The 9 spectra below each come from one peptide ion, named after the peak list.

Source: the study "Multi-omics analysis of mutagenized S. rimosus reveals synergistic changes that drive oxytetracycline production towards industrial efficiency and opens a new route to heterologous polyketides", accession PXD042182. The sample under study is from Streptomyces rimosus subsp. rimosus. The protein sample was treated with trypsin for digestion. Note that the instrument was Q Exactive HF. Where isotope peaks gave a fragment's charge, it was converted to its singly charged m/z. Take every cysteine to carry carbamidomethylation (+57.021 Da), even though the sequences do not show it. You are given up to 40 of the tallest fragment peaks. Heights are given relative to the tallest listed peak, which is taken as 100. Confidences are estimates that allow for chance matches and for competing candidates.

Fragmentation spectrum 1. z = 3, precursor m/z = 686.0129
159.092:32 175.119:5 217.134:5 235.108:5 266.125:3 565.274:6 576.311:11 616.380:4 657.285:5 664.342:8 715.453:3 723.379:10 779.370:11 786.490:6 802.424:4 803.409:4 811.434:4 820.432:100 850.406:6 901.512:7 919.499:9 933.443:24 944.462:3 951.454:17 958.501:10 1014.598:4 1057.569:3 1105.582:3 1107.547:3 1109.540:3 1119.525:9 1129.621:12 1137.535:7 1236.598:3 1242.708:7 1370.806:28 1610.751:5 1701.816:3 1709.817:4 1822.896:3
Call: HQGELVDATWVPFTAQTR 99%
Share of listed intensity explained: 69%
Annotated peaks: y1 +R = 175.12 | y5 = 576.31 | y6 +F = 723.38 | y7 +P = 820.43 | y8 +V = 919.50 | y9 +W = 1105.58 | b2 +HQ = 266.13 | b5 +GEL = 565.27 | b6 +V = 664.34 | b7 +D = 779.37 | b8 +A = 850.41 | b9 +T = 951.45 | b10 +W = 1137.54 | b11 +V = 1236.60 | y7-H2O = 802.42 | y7-NH3 = 803.41 | b9-H2O = 933.44 | b10-H2O = 1119.53 | a10 = 1109.54 | imm W = 159.09

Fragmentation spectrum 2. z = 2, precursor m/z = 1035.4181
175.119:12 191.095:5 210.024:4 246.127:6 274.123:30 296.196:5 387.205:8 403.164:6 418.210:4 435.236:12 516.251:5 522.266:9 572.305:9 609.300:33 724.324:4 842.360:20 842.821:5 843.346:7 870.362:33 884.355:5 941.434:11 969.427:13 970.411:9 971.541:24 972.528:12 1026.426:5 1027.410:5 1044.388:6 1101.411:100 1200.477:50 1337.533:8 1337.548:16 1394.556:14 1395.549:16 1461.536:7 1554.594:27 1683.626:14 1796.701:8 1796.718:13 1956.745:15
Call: LCLECGHVGCCDSSPYR 99%
Share of listed intensity explained: 82%
Annotated peaks: y1 +R = 175.12 | y3 +PY = 435.24 | y4 +S = 522.27 | y5 +S = 609.30 | y6 +D = 724.32 | y7 +C = 884.36 | y8 +C = 1044.39 | y9 +G = 1101.41 | y10 +V = 1200.48 | y11 +H = 1337.53 | y12 +G = 1394.56 | y13 +C = 1554.59 | y14 +E = 1683.63 | y15 +L = 1796.72 | y16 +C = 1956.75 | b2 +LC = 274.12 | b3 +L = 387.21 | b4 +E = 516.25 | b7 +CGH = 870.36 | b8 +V = 969.43 | b12 = 1461.54 | y3-NH3 = 418.21 | a2 = 246.13 | a7 = 842.36 | a8 = 941.43 | precursor-H2O++ = 1026.43 | int. CLE = 403.16 | y12 iso1 = 1395.55

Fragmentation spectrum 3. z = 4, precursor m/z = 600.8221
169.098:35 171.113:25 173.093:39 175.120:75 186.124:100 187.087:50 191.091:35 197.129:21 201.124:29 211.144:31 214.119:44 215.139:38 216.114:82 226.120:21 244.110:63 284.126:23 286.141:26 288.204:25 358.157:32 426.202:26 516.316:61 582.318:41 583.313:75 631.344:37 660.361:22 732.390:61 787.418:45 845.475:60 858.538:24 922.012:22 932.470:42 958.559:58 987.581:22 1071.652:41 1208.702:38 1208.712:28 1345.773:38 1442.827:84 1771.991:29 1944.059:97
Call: GWNVTAEVTPHHLLLTDELVR 99%
Share of listed intensity explained: 66%
Annotated peaks: y1 +R = 175.12 | y4 +ELV = 516.32 | y5 +D = 631.34 | y6 +T = 732.39 | y7 +L = 845.48 | y8 +L = 958.56 | y9 +L = 1071.65 | y10 +H = 1208.70 | y11 +H = 1345.77 | y12 +P = 1442.83 | y15 +EVT = 1771.99 | y16++ +A = 922.01 | y17 +T = 1944.06 | b2 +GW = 244.11 | b3 +N = 358.16 | a2 = 216.11 | int. TA = 173.09 | int. NV-CO = 186.12 | int. LT-H2O = 197.13 | int. VT = 201.12 | int. NV = 214.12 | int. LT = 215.14

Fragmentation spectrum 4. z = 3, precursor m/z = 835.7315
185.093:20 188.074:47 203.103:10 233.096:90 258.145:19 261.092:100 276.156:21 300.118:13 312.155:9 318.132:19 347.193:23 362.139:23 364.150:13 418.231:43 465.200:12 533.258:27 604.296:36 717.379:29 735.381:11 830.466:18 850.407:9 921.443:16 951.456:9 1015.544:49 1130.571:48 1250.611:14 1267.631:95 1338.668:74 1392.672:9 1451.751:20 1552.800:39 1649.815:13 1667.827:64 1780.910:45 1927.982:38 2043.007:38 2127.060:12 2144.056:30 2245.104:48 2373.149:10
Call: METTDFIDTLAHDGQLLADAAEK 99%
Share of listed intensity explained: 90%
Annotated peaks: y2 +EK = 276.16 | y3 +A = 347.19 | y4 +A = 418.23 | y5 +D = 533.26 | y6 +A = 604.30 | y7 +L = 717.38 | y8 +L = 830.47 | y10 +GQ = 1015.54 | y11 +D = 1130.57 | y12 +H = 1267.63 | y13 +A = 1338.67 | y14 +L = 1451.75 | y15 +T = 1552.80 | y16 +D = 1667.83 | y17 +I = 1780.91 | y18 +F = 1927.98 | y19 +D = 2043.01 | y20 +T = 2144.06 | y21 +T = 2245.10 | b2 +ME = 261.09 | b3 +T = 362.14 | b17++ = 951.46 | y2-H2O = 258.15 | y12-NH3 = 1250.61 | y16-H2O = 1649.82 | a2 = 233.10 | int. TT-H2O = 185.09 | int. TT = 203.10 | int. TTD-H2O = 300.12 | int. TTD = 318.13 | int. TDF = 364.15 | int. TTDF = 465.20

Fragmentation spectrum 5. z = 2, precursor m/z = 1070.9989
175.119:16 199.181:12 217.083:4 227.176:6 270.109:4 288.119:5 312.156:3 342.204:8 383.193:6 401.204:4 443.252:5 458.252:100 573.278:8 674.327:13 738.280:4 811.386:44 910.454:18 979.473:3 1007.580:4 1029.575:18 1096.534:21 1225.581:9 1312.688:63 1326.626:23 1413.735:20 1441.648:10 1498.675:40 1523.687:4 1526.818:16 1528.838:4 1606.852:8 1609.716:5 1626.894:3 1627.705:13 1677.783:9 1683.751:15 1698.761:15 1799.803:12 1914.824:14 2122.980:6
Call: LLDTAEGDTEWVHTDPWR 99%
Share of listed intensity explained: 71%
Annotated peaks: y1 +R = 175.12 | y3 +PW = 458.25 | y4 +D = 573.28 | y5 +T = 674.33 | y6 +H = 811.39 | y7 +V = 910.45 | y8 +W = 1096.53 | y9 +E = 1225.58 | y10 +T = 1326.63 | y11 +D = 1441.65 | y12 +G = 1498.68 | y13 +E = 1627.71 | y14 +A = 1698.76 | y15 +T = 1799.80 | y16 +D = 1914.82 | b2 +LL = 227.18 | b3 +D = 342.20 | b4 +T = 443.25 | b15 = 1683.75 | y13-H2O = 1609.72 | a2 = 199.18 | int. DT = 217.08 | int. DTA-H2O = 270.11 | int. DTA = 288.12 | int. LDTA = 401.20

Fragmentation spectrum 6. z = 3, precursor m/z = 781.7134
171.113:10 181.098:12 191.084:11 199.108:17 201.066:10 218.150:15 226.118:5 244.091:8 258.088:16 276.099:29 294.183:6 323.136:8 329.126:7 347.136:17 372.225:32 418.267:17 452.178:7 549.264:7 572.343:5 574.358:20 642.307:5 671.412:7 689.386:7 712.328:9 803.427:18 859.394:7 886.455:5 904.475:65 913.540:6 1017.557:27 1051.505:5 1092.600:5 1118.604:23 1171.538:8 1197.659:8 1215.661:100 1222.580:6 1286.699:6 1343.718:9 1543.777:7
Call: QLLTTYHVTDPNTFYTGSER 90%
Share of listed intensity explained: 6%
Annotated peaks: y5 = 549.26 | y6 +Y = 712.33 | y7 +F = 859.39 | y10 +PNT = 1171.54 | y18++ = 1051.51

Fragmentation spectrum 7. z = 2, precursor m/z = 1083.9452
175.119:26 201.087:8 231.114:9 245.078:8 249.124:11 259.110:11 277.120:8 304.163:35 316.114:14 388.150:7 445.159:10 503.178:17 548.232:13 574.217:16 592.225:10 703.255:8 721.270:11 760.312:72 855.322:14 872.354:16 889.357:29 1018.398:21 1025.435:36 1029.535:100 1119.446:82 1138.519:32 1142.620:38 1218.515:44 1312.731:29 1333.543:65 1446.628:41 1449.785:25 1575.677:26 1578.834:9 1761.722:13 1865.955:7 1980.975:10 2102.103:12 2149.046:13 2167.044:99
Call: EFEDAELDVTEEPDEDER 99%
Share of listed intensity explained: 57%
Annotated peaks: y1 +R = 175.12 | y2 +E = 304.16 | y4 +ED = 548.23 | y6 +PD = 760.31 | y7 +E = 889.36 | y8 +E = 1018.40 | y9 +T = 1119.45 | y10 +V = 1218.52 | y11 +D = 1333.54 | y12 +L = 1446.63 | y13 +E = 1575.68 | y15 +DA = 1761.72 | b2 +EF = 277.12 | b5 +EDA = 592.23 | b6 +E = 721.27 | b2-H2O = 259.11 | b3-H2O = 388.15 | b4-H2O = 503.18 | b5-H2O = 574.22 | b6-H2O = 703.26 | a2 = 249.12 | int. AE = 201.09 | int. ED = 245.08 | int. EDA = 316.11 | int. EDAE = 445.16

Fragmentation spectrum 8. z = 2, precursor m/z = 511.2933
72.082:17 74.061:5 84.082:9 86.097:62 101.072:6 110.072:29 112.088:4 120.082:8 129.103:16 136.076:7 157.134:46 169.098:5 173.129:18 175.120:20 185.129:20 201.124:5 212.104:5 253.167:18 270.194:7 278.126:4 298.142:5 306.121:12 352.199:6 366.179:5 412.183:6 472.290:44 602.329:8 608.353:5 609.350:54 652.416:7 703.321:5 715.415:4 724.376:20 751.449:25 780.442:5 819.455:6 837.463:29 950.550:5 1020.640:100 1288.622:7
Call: AILDHPTVR 99%
Share of listed intensity explained: 58%
Annotated peaks: y1 +R = 175.12 | y4 +PTV = 472.29 | y5 +H = 609.35 | y6 +D = 724.38 | y7 +L = 837.46 | y8 +I = 950.55 | b2 +AI = 185.13 | y7-H2O = 819.46 | a2 = 157.13 | int. TV-CO = 173.13 | int. TV = 201.12 | int. LDH = 366.18 | imm V = 72.08 | imm T = 74.06 | imm L/I = 86.10 | imm H = 110.07 | imm R-NH3 = 112.09

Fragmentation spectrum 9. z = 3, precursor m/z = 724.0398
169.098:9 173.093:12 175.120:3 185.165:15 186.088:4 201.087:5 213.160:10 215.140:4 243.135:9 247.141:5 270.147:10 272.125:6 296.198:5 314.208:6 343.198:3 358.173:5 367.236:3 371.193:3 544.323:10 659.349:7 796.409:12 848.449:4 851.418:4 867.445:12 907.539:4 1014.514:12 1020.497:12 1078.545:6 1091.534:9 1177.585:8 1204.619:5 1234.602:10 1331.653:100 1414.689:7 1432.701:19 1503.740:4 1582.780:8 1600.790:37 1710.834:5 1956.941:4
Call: LVTAGQPATPGYFAHDAALNR 99%
Share of listed intensity explained: 84%
Annotated peaks: y1 +R = 175.12 | y5 = 544.32 | y6 +D = 659.35 | y7 +H = 796.41 | y8 +A = 867.45 | y9 +F = 1014.51 | y10 +Y = 1177.59 | y11 +G = 1234.60 | y12 +P = 1331.65 | y13 +T = 1432.70 | y14 +A = 1503.74 | y15 +P = 1600.79 | b2 +LV = 213.16 | b3 +T = 314.21 | y13-H2O = 1414.69 | y15-H2O = 1582.78 | y16-H2O = 1710.83 | y20-NH3++ = 1020.50 | b3-H2O = 296.20 | b4-H2O = 367.24 | a2 = 185.17 | int. PA = 169.10 | int. TA = 173.09 | int. GQ = 186.09 | int. PAT = 270.15 | int. TAGQ = 358.17 | int. DAAL = 371.19